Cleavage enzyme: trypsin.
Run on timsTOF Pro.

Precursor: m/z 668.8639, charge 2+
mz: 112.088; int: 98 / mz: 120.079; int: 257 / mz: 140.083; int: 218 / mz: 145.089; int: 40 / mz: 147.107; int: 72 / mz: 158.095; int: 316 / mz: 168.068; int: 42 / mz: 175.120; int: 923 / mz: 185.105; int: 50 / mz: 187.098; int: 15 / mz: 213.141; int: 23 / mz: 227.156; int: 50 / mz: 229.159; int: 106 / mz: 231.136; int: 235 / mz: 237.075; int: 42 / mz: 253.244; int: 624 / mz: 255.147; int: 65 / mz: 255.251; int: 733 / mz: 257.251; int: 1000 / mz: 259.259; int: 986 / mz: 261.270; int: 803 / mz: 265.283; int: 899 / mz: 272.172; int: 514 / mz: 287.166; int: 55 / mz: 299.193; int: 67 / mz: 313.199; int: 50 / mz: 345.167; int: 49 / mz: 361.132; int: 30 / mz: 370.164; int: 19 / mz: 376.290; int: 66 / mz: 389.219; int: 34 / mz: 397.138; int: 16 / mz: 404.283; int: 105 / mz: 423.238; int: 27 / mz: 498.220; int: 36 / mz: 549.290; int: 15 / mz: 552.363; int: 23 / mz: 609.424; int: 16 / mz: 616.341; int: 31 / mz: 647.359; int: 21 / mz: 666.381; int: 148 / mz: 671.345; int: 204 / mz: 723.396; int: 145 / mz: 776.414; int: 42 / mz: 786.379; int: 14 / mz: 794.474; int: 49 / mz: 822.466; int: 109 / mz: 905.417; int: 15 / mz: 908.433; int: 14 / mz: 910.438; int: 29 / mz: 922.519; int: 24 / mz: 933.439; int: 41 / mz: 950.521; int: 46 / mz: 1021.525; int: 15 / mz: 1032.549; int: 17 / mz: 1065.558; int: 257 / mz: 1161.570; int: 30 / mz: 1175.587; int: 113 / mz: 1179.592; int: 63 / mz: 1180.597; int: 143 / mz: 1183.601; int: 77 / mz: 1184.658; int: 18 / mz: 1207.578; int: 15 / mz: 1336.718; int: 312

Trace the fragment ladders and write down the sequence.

The precursor at m/z 668.8639, charge 2+, has a neutral mass of 1335.713 Da.

y series | from C-terminus | start H2O + H+ (19.018):
y1 175.120: +156.102 = R
y2 272.172: +97.052 = P
y 671.345: +399.173 = a stretch that the mass alone does not identify
y 786.379: +115.034 = D
y 933.439: +147.060 = F
What remains between the final y ion and the whole peptide (MH+)? 403.28 = V with the terminal +304.21

We read the b series from the N-terminus, starting from a proton (1.007):
b1 404.283: +403.276 = V with the terminal +304.21
b3 666.381: +262.098 = a gap, perhaps D + F, or M + M
b4 723.396: +57.015 = G
b5 822.466: +99.070 = V
b6 950.521: +128.055 = Q
b7 1065.558: +115.037 = D
Final b -> MH+ less water: 253.15 = a gap, perhaps P + R

Assigned peptide [TMTpro]-VFDGVQDPR, theoretical mass 1335.711 Da.

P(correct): 99%
Matched peaks:
112.088 imm. R-NH3
120.079 imm. F
158.095 y1-NH3
175.120 y1
255.147 y2-NH3
272.172 y2
376.290 a1
404.283 b1
666.381 b3
671.345 y6
723.396 b4
786.379 y7
794.474 a5
822.466 b5
933.439 y8
950.521 b6
1065.558 b7
1336.718 p